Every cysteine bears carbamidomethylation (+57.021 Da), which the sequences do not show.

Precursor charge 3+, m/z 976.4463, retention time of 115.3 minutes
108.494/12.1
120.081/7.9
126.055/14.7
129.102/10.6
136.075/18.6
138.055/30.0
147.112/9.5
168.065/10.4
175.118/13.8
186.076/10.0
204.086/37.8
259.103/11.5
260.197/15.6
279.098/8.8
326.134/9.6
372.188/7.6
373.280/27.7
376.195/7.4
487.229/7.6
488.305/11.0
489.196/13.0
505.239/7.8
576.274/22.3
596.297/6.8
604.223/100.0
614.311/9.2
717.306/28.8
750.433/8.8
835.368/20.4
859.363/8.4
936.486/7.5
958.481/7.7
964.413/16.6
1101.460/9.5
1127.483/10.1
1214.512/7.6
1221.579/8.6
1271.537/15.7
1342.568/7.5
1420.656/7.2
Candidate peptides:
- SNGILEIPNFQQEDAGSYECVAENSR, 0.99
Modified residues: only the fixed ones; Molecular formula: C122H187N35O47S; Calculated monoisotopic mass: 2926.3039 Da; Cleavages seen: 14 of 25; Protein: Contactin-4 (Cntn4, Q69Z26); Residues: 276-301; Protein's organism: Mus musculus; Observed mass: 2926.317 Da; Order not shown by the fragments: N2-G3, L5-E6, I7-D14, C20-V21, N24-S25
Interpreted peaks: 120.081: immonium F, 136.075: immonium Y, 175.118: y1+, 259.103: b3+, 372.188: b4+, 376.195: y3+, 487.229: y4-H2O+, 505.239: y4+, 576.274: y5+, 596.297: b6-H2O+, 614.311: b6+, 835.368: y7+, 964.413: y8+, 1127.483: y9+, 1214.512: y10+, 1271.537: y11+, 1342.568: y12+, 1420.656: y25++

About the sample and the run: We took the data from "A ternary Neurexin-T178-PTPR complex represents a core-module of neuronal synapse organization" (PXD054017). Species listed for the study: Mus musculus and Rattus norvegicus. The sample: material: brain membrane fraction; treatment: none (input membranes); method: Q Exactive HF-X, HCD top25. The digest was prepared with trypsin. Fragmentation type: HCD.